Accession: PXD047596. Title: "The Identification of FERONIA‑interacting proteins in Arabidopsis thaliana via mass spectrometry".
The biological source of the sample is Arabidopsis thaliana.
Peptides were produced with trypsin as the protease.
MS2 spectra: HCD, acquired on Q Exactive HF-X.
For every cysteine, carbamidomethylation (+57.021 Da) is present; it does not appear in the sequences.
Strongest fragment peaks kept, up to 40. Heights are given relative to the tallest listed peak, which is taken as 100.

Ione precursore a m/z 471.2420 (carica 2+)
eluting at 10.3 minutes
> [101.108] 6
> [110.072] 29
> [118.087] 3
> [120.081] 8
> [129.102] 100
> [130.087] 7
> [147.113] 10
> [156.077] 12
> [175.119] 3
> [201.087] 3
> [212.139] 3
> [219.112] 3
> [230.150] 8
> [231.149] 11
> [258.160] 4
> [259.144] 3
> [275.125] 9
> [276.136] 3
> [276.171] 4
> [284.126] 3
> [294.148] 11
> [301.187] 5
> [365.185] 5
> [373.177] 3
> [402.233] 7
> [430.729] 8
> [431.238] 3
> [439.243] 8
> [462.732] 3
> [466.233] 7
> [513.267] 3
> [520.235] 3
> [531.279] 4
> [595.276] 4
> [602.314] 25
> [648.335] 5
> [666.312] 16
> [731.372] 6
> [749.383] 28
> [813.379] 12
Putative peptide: KFAETAM[+15.9949]K [high, 99%]
PTMs: oxidation on M7
Matched intensity: 75%
Bonds covered: 7 of 7
Measured neutral mass: 940.469 Da
Order not fixed by the main ion series: none
Labelled peaks: [(101.108, "a1"), (120.081, "imm F"), (129.102, "y1-H2O"), (130.087, "y1-NH3"), (147.113, "y1"), (230.150, "y2-CH4SO"), (258.160, "b2-H2O"), (259.144, "b2-NH3"), (276.136, "y2-H2O"), (276.171, "b2"), (294.148, "y2"), (301.187, "y3-CH4SO"), (365.185, "y3"), (402.233, "y4-CH4SO"), (439.243, "precursor-CH4SO²⁺"), (462.732, "precursor-NH3²⁺"), (466.233, "y4"), (531.279, "y5-CH4SO"), (595.276, "y5"), (602.314, "y6-CH4SO"), (648.335, "b6"), (666.312, "y6"), (731.372, "b7-CH4SO"), (749.383, "y7-CH4SO"), (813.379, "y7")]